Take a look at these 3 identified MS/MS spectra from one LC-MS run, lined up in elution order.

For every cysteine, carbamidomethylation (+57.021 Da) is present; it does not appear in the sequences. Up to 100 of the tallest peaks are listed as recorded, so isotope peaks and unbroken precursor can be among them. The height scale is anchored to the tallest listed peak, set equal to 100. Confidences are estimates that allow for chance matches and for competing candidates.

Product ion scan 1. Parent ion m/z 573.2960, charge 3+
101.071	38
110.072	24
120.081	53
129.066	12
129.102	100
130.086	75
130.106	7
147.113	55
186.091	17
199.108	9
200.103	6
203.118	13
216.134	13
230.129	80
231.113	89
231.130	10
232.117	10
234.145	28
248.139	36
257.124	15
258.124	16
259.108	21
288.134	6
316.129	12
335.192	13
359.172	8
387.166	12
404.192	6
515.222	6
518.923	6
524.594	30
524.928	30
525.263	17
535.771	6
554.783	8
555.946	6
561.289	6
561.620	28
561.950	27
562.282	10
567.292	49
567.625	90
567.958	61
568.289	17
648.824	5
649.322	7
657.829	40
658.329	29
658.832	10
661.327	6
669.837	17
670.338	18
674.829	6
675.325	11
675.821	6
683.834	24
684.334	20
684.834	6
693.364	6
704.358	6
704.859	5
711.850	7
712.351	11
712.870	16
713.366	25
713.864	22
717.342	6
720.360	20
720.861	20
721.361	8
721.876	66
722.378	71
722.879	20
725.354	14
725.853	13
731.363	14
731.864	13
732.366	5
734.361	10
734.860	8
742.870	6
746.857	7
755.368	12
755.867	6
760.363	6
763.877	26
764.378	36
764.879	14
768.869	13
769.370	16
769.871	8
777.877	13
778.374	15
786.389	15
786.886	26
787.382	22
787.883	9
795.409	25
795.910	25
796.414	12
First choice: QFGAQVHRRSSETSK (99%)
Explained peaks:
a1	101.07
Imm-H	110.07
Imm-F	120.08
int. GA	129.07
y1-H2O	129.10
y1-NH3	130.09
y1-H2O 13C	130.11
y1	147.11
int. AQ	200.10
y2-H2O	216.13
y2	234.15
a2	248.14
int. GAQ	257.12
b2-H2O	258.12
b2-NH3	259.11
b3-NH3	316.13
y3	335.19
b4-NH3	387.17
b4	404.19
b5-NH3	515.22
y9-NH3++	535.77
precursor-H2O+++	567.29
precursor-NH3+++	567.63
precursor-NH3+++ 13C	567.96
precursor-NH3+++ 13C2	568.29
b12-NH3++	683.83
b12-NH3++ 13C	684.33
b12-NH3++ 13C2	684.83
y12++	693.36
y13-H2O++	712.87
y13-NH3++	713.37
y13-NH3++ 13C	713.86
y13++	721.88
y13++ 13C	722.38
y13++ 13C2	722.88
b13-NH3++	734.36
b13-NH3++ 13C	734.86
b13++	742.87
b14-NH3++	777.88
b14-NH3++ 13C	778.37
b14++	786.39
b14++ 13C	786.89
b14++ 13C2	787.38
b14++ 13C3	787.88
y14++	795.41
y14++ 13C	795.91
y14++ 13C2	796.41

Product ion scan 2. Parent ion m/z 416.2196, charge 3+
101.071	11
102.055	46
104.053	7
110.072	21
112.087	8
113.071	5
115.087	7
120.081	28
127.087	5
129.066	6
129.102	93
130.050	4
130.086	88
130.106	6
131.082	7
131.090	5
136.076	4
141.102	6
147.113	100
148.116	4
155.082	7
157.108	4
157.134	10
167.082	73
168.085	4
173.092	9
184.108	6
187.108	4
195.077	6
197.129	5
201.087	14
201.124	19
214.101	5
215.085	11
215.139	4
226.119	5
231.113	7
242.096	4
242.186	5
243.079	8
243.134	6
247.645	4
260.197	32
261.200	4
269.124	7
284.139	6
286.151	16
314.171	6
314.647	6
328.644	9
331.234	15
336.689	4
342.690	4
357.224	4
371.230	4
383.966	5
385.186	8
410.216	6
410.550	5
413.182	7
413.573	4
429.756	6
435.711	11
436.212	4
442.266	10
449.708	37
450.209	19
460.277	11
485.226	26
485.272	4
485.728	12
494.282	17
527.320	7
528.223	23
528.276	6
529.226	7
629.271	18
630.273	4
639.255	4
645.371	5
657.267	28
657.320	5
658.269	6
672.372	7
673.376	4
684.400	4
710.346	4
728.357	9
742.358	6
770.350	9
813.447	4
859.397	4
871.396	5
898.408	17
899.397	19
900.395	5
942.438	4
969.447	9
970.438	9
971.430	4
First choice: QMERELEALK (99%)
Explained peaks:
a1	101.07
Imm-E	102.06
Imm-M	104.05
Imm-R-NH3	112.09
y1-H2O	129.10
y1-NH3	130.09
y1-H2O 13C	130.11
y1-NH3 13C	131.09
y1	147.11
y1 13C	148.12
int. EA-CO	173.09
int. EA	201.09
int. EL-CO	215.14
b2-H2O	242.10
y2-H2O	242.19
b2-NH3	243.08
int. EL	243.13
y2	260.20
y2 13C	261.20
int. ER	286.15
int. LEA	314.17
b5-H2O++	328.64
y3	331.23
b6-H2O++	385.19
precursor-H2O+++	410.22
precursor-H2O+++ 13C	410.55
y7++	429.76
y4-H2O	442.27
b7-H2O++	449.71
b7-H2O++ 13C	450.21
y4	460.28
b8-H2O++	485.23
y8-H2O++	485.27
b8-H2O++ 13C	485.73
y8++	494.28
b4-NH3	528.22
int. EREL	528.28
b4-NH3 13C	529.23
b5-NH3	657.27
b5-NH3 13C	658.27
b6-NH3	770.35
b7-H2O	898.41
b7-NH3	899.40
b7-NH3 13C	900.40
b8-H2O	969.45
b8-NH3	970.44

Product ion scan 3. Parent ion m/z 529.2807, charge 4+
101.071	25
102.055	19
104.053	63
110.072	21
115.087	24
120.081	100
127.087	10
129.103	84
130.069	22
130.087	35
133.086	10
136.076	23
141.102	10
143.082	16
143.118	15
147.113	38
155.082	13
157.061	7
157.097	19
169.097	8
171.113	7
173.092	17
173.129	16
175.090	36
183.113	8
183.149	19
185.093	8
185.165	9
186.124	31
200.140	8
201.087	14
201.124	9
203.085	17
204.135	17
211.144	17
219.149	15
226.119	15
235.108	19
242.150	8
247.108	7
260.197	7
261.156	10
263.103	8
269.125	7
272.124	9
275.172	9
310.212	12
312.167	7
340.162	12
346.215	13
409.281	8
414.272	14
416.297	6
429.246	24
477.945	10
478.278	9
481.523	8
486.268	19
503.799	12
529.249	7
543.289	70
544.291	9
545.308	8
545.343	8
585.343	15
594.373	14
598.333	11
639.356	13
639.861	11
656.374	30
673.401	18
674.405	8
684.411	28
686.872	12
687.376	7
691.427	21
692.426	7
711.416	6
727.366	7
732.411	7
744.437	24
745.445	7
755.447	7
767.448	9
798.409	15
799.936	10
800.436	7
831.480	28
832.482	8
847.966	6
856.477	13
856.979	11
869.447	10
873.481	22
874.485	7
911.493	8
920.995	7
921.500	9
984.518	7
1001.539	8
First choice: MAAELARQELQEAQERLK (99%)
Explained peaks:
Imm-Q	101.07
Imm-E	102.06
Imm-M	104.05
y1-H2O	129.10
y1-NH3	130.09
y1	147.11
a2	175.09
y3-NH3++	200.14
b2	203.09
y2	260.20
int. AAE	272.12
y3	416.30
y4	545.34
y5-NH3	656.37
y5	673.40
y5 13C	674.41
y6	744.44
y6 13C	745.45
y13++	799.94
y13++ 13C	800.44
y14-NH3++	847.97
y14++	856.48
y14++ 13C	856.98
y7	873.48
y7 13C	874.49
y15++	921.00
y15++ 13C	921.50
y8	1001.54

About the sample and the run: The sample was taken from Mus musculus. Cleavage enzyme: trypsin. Fragmentation was done with HCD.